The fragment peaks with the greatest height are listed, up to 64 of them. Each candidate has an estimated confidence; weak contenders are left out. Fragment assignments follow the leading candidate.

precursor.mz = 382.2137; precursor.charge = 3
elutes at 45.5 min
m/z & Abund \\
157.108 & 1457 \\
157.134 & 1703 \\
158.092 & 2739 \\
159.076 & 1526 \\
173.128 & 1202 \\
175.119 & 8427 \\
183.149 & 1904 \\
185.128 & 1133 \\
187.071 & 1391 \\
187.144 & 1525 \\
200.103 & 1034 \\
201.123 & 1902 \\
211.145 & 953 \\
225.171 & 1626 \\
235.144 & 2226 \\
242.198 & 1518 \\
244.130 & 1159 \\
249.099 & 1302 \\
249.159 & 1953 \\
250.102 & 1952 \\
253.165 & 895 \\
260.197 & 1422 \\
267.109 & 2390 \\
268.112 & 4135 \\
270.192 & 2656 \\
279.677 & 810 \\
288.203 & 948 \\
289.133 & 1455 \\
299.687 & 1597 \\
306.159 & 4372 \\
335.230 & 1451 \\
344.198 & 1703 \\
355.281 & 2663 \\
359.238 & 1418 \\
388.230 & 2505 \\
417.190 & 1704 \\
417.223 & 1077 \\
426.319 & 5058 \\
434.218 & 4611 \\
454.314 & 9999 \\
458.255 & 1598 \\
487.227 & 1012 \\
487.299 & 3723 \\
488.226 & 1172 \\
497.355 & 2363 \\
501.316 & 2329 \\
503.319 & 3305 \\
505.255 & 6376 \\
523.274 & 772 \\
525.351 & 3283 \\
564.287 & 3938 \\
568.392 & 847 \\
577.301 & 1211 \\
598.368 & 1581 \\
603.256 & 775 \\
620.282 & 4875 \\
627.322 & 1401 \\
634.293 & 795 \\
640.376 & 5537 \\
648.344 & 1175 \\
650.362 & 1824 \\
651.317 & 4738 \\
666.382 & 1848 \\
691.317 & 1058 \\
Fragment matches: {"157.11": "y1-H2O", "157.13": "internal LA-CO", "158.09": "y1-NH3", "159.08": "internal AD-CO", "175.12": "y1", "185.13": "internal LA", "187.07": "internal AD", "200.10": "internal AQ", "242.20": "a2", "253.17": "b2-NH3", "270.19": "b2", "289.13": "y2-NH3", "306.16": "y2", "355.28": "a3", "417.19": "y3-NH3", "426.32": "a4", "434.22": "y3", "454.31": "b4", "488.23": "y4-NH3", "497.36": "a5", "505.26": "y4", "525.35": "b5", "603.26": "y5-NH3", "620.28": "y5", "640.38": "b6", "691.32": "y6"}
Interpretation: RILAADAQMR (99%)
Precursor mass error: +0.9 ppm; Matched intensity: 54%; Observed mass: 1143.619 Da

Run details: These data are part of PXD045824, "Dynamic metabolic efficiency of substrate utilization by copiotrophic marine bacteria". The study covers Alteromonas macleodii and Ruegeria pomeroyi DSS-3. The sample: strain: DSS-3; material: cells; medium: glucose + acetate. The peptides result from digestion with trypsin. The mass spectrometer used for acquisition was Orbitrap Fusion.